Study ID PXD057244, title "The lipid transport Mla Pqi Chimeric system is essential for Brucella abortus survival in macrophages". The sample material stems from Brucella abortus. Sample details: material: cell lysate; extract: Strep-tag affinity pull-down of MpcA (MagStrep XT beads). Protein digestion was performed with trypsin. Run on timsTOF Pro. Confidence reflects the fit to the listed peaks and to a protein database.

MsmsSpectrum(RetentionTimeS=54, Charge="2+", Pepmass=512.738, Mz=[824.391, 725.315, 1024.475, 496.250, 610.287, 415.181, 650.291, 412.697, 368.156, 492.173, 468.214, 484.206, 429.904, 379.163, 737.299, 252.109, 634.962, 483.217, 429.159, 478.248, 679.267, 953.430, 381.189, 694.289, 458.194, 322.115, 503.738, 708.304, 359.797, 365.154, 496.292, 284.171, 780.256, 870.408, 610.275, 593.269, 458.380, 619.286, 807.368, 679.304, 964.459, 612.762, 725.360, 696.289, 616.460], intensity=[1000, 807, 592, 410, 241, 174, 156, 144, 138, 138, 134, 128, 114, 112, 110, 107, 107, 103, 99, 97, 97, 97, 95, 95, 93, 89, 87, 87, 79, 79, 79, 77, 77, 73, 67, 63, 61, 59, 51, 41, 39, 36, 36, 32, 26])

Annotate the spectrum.
284.171 y2 +HK | 496.250 y4 +PD | 610.287 y5 +N | 725.315 y6 +D | 824.391 y7 +V | 412.697 y7++ | 953.430 y8 +E | 415.181 b4 | 381.189 y3-H2O | 593.269 y5-NH3 | 807.368 y7-NH3 | 468.214 y8-H2O++

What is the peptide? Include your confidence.
AEVDNPDHK
Assignment confidence: confident, 99%

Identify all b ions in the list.
b4.

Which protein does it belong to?
Uncharacterized protein (BruAb1_1095, Q57D48), residues 253 to 261.